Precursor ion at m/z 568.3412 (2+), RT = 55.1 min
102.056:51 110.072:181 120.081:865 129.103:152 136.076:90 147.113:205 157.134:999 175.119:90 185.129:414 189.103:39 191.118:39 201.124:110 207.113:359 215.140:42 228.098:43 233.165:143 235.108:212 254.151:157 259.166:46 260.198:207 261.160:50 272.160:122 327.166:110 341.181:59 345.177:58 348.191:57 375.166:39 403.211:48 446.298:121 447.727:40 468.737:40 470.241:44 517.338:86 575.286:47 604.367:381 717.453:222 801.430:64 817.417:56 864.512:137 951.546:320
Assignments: 147.113 (y1); 260.198 (y2); 446.298 (y4); 517.338 (y5); 259.166 (y5^2); 604.367 (y6); 717.453 (y7); 864.512 (y8); 951.546 (y9); 185.129 (b2); 272.160 (b3); 129.103 (y1-18); 254.151 (b3-18); 157.134 (a2); 201.124 (LS internal); 207.113 (SF-28 internal); 233.165 (FL-28 internal); 235.108 (SF internal); 261.160 (FL internal); 345.177 (SASV internal); 348.191 (LSF internal); 120.081 (imm. F)
Match: ALSFLSASVLK
Assignment confidence: 0.99
Modified residues: none
Formula: C53H90N12O15
Explained intensity: 83%
Neutral mass: 1134.668 Da

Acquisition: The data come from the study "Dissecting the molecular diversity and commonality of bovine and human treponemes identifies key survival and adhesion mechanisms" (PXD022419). Sample conditions: organism: Treponema pedis; material: cell pellet. Protease used: trypsin. Instrument of acquisition: Q Exactive.